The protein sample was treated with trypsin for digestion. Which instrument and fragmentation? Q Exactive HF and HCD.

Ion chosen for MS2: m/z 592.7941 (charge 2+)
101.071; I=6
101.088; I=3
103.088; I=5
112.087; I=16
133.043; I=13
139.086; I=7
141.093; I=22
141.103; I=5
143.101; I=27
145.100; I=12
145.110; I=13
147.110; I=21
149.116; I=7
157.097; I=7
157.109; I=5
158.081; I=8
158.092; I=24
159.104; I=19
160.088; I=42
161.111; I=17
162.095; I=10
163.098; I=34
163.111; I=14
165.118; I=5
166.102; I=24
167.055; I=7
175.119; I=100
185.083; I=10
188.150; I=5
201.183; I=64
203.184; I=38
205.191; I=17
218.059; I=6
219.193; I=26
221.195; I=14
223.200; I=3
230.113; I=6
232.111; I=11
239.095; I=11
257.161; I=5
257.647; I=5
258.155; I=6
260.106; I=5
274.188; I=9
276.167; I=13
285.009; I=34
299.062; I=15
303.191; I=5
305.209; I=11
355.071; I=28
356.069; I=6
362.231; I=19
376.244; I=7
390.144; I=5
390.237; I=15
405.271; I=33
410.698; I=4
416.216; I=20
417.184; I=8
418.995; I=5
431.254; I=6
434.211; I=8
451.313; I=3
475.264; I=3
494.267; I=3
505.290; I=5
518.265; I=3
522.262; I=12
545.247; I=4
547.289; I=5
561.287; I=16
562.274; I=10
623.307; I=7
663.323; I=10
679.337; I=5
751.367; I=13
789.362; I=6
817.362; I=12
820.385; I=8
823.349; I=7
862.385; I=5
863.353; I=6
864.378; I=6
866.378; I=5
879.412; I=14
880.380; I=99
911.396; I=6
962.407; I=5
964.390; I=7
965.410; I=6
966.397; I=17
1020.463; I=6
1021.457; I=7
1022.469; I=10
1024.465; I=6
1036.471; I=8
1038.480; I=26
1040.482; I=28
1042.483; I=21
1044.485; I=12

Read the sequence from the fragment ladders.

The precursor's neutral mass is 1183.574 Da, given m/z 592.7941 and charge 2+.

The y-ion series, read from the C-terminus, with a start of 19.018 (water plus a proton):
y1 175.119: +156.101 = R
y2 274.188: +99.069 = V
y3 434.211: +160.023 = C(+57.02)
y4 562.274: +128.063 = Q
y5 663.323: +101.049 = T
y6 823.349: +160.026 = C(+57.02)
From the end of the y ladder to the whole peptide (MH+): 361.23 = G with the terminal +304.21

The b series is read from the N-terminus and starts from a proton (1.007):
b1 362.231: +361.224 = G with the terminal +304.21
b2 522.262: +160.031 = C(+57.02)
b3 623.307: +101.045 = T
b4 751.367: +128.060 = Q
b5 911.396: +160.029 = C(+57.02)
Mass difference, last b ion to MH+ minus H2O: 255.17 = tentatively R + V, order unknown

matched_peptide = (itraq8)-GC(cam)TQC(cam)VR; calculated_mass = 1183.574 Da.

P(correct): 99%
Peak identities:
175.119,y(1)
274.188,y(2)
434.211,y(3)
562.274,y(4)
663.323,y(5)
823.349,y(6)
362.231,b(1)
522.262,b(2)
623.307,b(3)
751.367,b(4)
911.396,b(5)
157.109,y(1)-H2O
158.092,y(1)-NH3
257.161,y(2)-NH3
417.184,y(3)-NH3
545.247,y(4)-NH3
494.267,a(2)
101.071,imm. Q
112.087,imm. R-NH3
133.043,imm. C(cam)
305.209,whole tag